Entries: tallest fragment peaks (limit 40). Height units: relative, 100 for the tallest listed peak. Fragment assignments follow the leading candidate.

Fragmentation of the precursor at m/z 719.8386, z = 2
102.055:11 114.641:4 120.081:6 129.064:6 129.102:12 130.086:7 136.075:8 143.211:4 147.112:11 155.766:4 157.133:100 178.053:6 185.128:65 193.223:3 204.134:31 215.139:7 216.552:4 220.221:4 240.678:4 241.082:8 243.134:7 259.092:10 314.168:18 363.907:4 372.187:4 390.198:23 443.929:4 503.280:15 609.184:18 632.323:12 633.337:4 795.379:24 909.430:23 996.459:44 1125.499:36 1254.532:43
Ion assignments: y1 +K at 147.11, y2 +G at 204.13, y3 +E[Carbamidomethyl] at 390.20, y4 +L at 503.28, y5 +E at 632.32, y6 +Y at 795.38, y7 +N at 909.43, y8 +S at 996.46, y9 +E at 1125.50, y10 +E at 1254.53, b2 +AL at 185.13, b3 +E at 314.17, y1-H2O at 129.10, y1-NH3 at 130.09, y3-H2O at 372.19, a2 at 157.13, internal LE-CO at 215.14, internal EE-H2O at 241.08, internal LE at 243.13, internal EE at 259.09, imm E at 102.06, imm Y at 136.08
Plausible peptides: {"ALEESNYELE[Carbamidomethyl]GK": "90%"}
PTMs: carbamidomethylation on E10 | Formula: C61H95N15O25 | Mass error: +0.2 ppm | Backbone bonds with an ion: 10 of 11 | From protein: Keratin, type I cytoskeletal 10 (KRT10, P13645) | Location: 166-177

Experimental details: The sample analysed here came from Flavobacterium johnsoniae. Experimental condition: strain: CJ1827 (streptomycin-resistant derivative of ATCC 17061); material: cell lysate; medium: Casitone Yeast Extract (CYE); extract: anti-GFP co-immunoprecipitation after DSSO cross-linking. The peptides come from proteins digested with trypsin. For these measurements the instrument was Q Exactive Plus. The peak lists were processed by MaxQuant, which moves fragments of known charge to their 1+ m/z.